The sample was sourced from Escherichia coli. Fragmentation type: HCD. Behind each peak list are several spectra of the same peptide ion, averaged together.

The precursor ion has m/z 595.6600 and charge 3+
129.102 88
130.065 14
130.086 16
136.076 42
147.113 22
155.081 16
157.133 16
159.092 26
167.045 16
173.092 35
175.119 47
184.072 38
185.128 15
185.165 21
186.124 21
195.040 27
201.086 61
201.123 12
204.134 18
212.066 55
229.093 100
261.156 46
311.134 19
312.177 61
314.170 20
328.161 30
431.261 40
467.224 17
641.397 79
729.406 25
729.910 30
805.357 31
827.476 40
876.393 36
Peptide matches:
1) NNVGTGSTVKWPIGLGGK (fairly high)
Bond coverage: 8 of 17
From protein: Phosphate-binding protein PstS (pstS, P0AG82)
Residues: 183-200
Taxon: Escherichia coli
Assignments: 129.102 -> y1-H2O, 130.086 -> y1-NH3, 147.113 -> y1, 159.092 -> imm(W), 186.124 -> y2-H2O, 201.123 -> internal TV, 204.134 -> y2, 212.066 -> b2-NH3, 229.093 -> b2, 261.156 -> y3, 311.134 -> b3-NH3, 328.161 -> b3, 431.261 -> y5, 641.397 -> y7, 729.406 -> y15^2, 729.910 -> y15^2+i, 827.476 -> y8